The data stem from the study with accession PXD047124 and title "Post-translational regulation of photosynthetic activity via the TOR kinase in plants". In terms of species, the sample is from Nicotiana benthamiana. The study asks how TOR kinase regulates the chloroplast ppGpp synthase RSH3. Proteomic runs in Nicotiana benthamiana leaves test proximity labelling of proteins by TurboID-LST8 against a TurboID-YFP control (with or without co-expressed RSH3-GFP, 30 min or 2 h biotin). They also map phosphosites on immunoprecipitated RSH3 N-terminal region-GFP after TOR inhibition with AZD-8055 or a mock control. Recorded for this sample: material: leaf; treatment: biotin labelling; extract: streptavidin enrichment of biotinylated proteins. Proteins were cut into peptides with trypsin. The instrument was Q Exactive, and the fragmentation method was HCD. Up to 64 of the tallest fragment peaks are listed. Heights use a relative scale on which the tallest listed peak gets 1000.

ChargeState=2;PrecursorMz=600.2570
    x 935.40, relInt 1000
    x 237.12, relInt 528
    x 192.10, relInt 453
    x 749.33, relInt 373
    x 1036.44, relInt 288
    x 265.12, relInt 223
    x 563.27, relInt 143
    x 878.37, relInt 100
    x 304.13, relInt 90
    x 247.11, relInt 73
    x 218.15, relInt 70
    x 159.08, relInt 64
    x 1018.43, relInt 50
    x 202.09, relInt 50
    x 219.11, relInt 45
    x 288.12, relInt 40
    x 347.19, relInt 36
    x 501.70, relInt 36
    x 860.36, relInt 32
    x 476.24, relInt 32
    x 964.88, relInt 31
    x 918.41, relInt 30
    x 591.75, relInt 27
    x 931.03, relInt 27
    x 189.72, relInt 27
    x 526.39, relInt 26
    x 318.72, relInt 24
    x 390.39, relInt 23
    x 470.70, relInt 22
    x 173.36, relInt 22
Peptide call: YTGEGESEEAK 99%
Calculated monoisotopic mass: 1198.4990 Da
Intensity explained: 79%
Bond coverage: 8 of 10
Precursor neutral mass: 1198.499 Da
Annotation: int TG at 159.08; y2 at 218.15; a2 at 237.12; b2-18 at 247.11; b2 at 265.12; int TGE at 288.12; b3-18 at 304.13; y3 at 347.19; y4 at 476.24; y5 at 563.27; y7 at 749.33; y8-18 at 860.36; y8 at 878.37; y9 at 935.40; y10-18 at 1018.43; y10 at 1036.44